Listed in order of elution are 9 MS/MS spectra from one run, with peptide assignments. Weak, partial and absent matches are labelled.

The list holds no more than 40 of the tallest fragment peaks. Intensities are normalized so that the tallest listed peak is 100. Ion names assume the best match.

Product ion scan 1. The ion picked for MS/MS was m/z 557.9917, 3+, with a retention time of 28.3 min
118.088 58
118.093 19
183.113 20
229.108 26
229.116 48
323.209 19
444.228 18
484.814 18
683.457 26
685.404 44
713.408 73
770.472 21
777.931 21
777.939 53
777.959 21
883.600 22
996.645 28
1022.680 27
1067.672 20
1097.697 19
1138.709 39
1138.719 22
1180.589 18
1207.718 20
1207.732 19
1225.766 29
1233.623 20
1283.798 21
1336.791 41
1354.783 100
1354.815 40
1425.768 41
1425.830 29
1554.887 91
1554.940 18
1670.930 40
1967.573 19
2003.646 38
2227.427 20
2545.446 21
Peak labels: 118.088 [y(1)], 229.116 [y(2)-H2O], 683.457 [b(6)], 713.408 [b(14)++], 770.472 [b(7)], 777.939 [b(15)++], 883.600 [b(8)], 996.645 [b(9)], 1067.672 [b(10)], 1138.719 [b(11)], 1207.732 [b(12)-H2O], 1225.766 [b(12)], 1336.791 [b(13)-H2O], 1354.815 [b(13)], 1425.830 [b(14)], 1554.887 [b(15)]
Assignment: SVRKIVSLLAASEAEV
Confidence: 0.99
PTMs: none
Chemical formula: C73H130N20O24
Protein's organism: Homo sapiens
Precursor neutral mass: 1670.953 Da
Order not fixed by the main ion series: S1-V6

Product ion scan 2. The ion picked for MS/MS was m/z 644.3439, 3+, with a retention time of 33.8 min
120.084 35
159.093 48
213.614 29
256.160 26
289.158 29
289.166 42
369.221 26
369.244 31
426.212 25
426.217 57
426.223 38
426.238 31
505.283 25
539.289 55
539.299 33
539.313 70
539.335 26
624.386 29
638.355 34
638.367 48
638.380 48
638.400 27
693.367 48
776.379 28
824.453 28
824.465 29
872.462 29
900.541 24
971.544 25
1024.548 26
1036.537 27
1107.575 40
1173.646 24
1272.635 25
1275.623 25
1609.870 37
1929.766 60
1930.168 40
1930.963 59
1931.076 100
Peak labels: 159.093 [imm. W], 213.614 [y(4)++], 289.158 [y(3)], 426.223 [y(4)], 539.299 [y(5)], 638.355 [prec-H2O+++], 638.367 [y(6)], 693.367 [b(6)], 776.379 [b(7)-H2O], 824.453 [y(7)], 1024.548 [y(9)], 1036.537 [b(9)], 1107.575 [b(10)], 1275.623 [b(11)-H2O]
Assignment: [-17.0265]-QPEKVQTLEAWVIHGGR
Confidence: 0.99
PTMs: cyclisation to pyroglutamate on the N-terminus
Chemical formula: C87H135N25O25
Protein's organism: Homo sapiens
Precursor neutral mass: 1930.010 Da
Order not fixed by the main ion series: Q1-Q6, T7-L8, G15-R17

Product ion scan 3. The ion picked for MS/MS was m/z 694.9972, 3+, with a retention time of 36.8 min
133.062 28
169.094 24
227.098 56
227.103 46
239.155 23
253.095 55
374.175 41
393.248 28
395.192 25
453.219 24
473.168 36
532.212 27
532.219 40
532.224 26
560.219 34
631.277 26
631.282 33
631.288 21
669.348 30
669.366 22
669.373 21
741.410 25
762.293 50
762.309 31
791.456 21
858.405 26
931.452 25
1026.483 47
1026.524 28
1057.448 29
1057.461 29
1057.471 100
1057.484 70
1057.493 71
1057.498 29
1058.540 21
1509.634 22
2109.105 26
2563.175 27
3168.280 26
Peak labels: 133.062 [y(1)], 374.175 [int PEF], 393.248 [b(4)], 532.212 [y(4)], 631.282 [y(5)], 669.366 [b(6)], 858.405 [y(7)], 1026.483 [y(9)], 1057.484 [b(10)]
Assignment: VPVPEFADSDPANIVHDFN
Confidence: 0.90
PTMs: none
Chemical formula: C94H135N23O31
Protein's organism: Homo sapiens
Precursor neutral mass: 2081.970 Da
Order not fixed by the main ion series: V1-P4, E5-F6, A7-D10, P11-A12, N13-I14, H16-F18

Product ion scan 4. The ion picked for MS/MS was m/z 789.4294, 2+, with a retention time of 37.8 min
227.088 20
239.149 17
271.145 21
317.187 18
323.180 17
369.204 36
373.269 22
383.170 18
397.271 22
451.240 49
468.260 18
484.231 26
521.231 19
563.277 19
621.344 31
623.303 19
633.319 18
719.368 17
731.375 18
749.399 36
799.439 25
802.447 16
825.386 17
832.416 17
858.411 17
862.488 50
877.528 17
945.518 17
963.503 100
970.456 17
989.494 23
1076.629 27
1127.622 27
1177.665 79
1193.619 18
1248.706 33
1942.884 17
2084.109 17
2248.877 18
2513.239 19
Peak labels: 451.240 [y(3)], 484.231 [b(5)-H2O], 621.344 [y(5)], 731.375 [y(6)-H2O], 749.399 [y(6)], 862.488 [y(7)], 945.518 [y(8)-H2O], 1076.629 [y(9)], 1127.622 [b(11)], 1177.665 [y(10)], 1248.706 [y(11)]
Assignment: ESLATLTIQGIRFE
Confidence: 0.99
PTMs: none
Chemical formula: C70H116N18O23
Protein's organism: Homo sapiens
Precursor neutral mass: 1576.844 Da
Order not fixed by the main ion series: E1-L3, L6-T7, G10-I11, R12-E14

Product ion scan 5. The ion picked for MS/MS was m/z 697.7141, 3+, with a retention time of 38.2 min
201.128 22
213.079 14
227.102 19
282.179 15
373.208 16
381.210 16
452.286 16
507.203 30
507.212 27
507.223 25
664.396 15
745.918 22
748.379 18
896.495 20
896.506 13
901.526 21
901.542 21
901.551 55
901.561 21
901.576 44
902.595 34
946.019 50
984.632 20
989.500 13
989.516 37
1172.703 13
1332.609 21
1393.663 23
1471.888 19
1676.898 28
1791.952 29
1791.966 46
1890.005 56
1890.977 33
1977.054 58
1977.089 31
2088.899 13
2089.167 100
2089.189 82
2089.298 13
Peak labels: 201.128 [b(2)], 282.179 [b(3)-H2O], 507.212 [y(4)], 745.918 [y(13)++], 748.379 [y(6)], 896.495 [y(16)++], 946.019 [y(17)++], 989.516 [y(18)++], 1471.888 [b(14)], 1676.898 [y(15)], 1791.952 [y(16)], 1890.977 [y(17)]
Assignment: ISVDSVTSEIKLAKLPDFE
Confidence: 0.90
PTMs: none
Chemical formula: C94H155N21O32
Protein's organism: Homo sapiens
Precursor neutral mass: 2090.120 Da
Order not fixed by the main ion series: S5-V6, T7-A13, P16-E19

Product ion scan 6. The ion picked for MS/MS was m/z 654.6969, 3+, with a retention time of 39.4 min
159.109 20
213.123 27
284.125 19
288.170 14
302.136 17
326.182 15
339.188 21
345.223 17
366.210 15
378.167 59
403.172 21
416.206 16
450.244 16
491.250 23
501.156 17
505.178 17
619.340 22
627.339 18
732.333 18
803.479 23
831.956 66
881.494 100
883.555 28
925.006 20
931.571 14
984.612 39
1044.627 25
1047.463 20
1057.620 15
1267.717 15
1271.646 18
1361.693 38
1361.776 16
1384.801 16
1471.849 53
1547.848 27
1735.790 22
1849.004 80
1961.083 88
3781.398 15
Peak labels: 284.125 [int SVD-H2O], 302.136 [int SVD], 378.167 [y(3)], 491.250 [y(4)], 619.340 [y(5)], 803.479 [y(7)], 831.956 [y(15)++], 881.494 [y(16)++], 925.006 [y(17)++], 931.571 [y(8)], 1044.627 [y(9)], 1361.776 [y(12)], 1471.849 [b(14)], 1547.848 [y(14)], 1849.004 [y(17)]
Assignment: ISVDSVTSEIKLAKLPDF
Confidence: 0.99
PTMs: none
Chemical formula: C89H148N20O29
Protein's organism: Homo sapiens
Precursor neutral mass: 1961.069 Da
Order not fixed by the main ion series: S5-V6, T7-E9, L12-A13, P16-F18

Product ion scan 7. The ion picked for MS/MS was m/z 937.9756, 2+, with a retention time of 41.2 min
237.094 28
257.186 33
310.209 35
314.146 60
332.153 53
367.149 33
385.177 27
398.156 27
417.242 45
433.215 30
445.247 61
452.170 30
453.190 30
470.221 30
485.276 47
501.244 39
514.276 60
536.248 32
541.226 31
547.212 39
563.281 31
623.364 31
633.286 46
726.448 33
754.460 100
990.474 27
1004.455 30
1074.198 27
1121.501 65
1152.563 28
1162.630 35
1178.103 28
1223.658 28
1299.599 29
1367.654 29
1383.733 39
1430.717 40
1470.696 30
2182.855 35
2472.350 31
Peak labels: 445.247 [b(4)], 563.281 [y(6)], 754.460 [b(7)], 1121.501 [y(12)], 1223.658 [b(12)-H2O], 1383.733 [b(14)], 1430.717 [y(15)]
Assignment: LPSFPLVPESSSAASSGEL
Confidence: 0.90
PTMs: none
Chemical formula: C83H131N19O30
Protein's organism: Homo sapiens
Precursor neutral mass: 1873.937 Da
Order not fixed by the main ion series: L1-F4, P5-V7, P8-A13, S15-L19

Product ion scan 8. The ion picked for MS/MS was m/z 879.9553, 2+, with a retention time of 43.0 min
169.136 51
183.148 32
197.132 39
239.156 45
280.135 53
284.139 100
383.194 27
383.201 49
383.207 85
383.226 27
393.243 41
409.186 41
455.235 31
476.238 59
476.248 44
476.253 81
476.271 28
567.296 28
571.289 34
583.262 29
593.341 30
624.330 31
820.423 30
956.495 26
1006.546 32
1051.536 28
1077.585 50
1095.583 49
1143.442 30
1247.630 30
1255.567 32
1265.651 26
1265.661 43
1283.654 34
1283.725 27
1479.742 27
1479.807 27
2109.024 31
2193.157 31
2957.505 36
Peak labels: 169.136 [a(2)], 197.132 [b(2)], 280.135 [y(3)], 383.207 [int PWV], 476.248 [y(5)], 593.341 [b(5)], 1006.546 [b(10)-H2O], 1077.585 [b(11)-H2O], 1095.583 [b(11)], 1265.651 [b(13)-H2O], 1283.654 [b(13)], 1479.807 [b(15)]
Assignment: VPIPWVSGTSASTPVFGG
Confidence: 0.90
PTMs: none
Chemical formula: C82H123N19O24
Protein's organism: Homo sapiens
Precursor neutral mass: 1757.896 Da
Order not fixed by the main ion series: V1-P2, I3-W5, V6-A11, S12-T13, P14-V15, F16-G18

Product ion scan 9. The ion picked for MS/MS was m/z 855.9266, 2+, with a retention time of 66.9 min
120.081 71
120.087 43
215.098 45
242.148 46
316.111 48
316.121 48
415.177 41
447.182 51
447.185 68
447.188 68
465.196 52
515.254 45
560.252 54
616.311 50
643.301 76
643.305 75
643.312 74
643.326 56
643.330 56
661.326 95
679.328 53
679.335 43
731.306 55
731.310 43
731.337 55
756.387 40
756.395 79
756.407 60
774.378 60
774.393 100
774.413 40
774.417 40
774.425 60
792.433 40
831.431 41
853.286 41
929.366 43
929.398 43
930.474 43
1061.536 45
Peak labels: 120.081 [imm. F], 316.111 [int AED], 415.177 [y(4)-H2O], 447.188 [b(4)-H2O], 465.196 [b(4)], 560.252 [b(5)-H2O], 661.326 [b(6)-H2O], 679.328 [b(6)], 774.413 [b(7)-H2O], 792.433 [b(7)], 1061.536 [b(10)-H2O]
Assignment: TDFTLTISSLQAEDVA
Confidence: 0.60
Precursor neutral mass: 1709.839 Da

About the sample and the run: Source organism: Homo sapiens. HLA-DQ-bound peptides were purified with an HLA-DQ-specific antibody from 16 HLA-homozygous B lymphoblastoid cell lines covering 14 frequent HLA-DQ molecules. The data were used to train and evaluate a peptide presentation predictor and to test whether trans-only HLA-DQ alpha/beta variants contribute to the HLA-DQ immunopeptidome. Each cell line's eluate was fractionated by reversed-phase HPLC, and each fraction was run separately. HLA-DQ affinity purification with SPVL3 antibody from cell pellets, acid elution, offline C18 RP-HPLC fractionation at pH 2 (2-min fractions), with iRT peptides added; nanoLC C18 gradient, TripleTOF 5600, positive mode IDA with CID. Experimental condition: run type: fraction series; strain: IHW09052; material: HLA-homozygous B lymphoblastoid cells; medium: RPMI with 15% fetal bovine serum and sodium pyruvate; extract: HLA-DQ-bound peptides (SPVL3 antibody affinity eluate); fraction: RP-HPLC fraction 25. Protease treatment was omitted before the peptides were measured. For these measurements the instrument was TripleTOF 5600.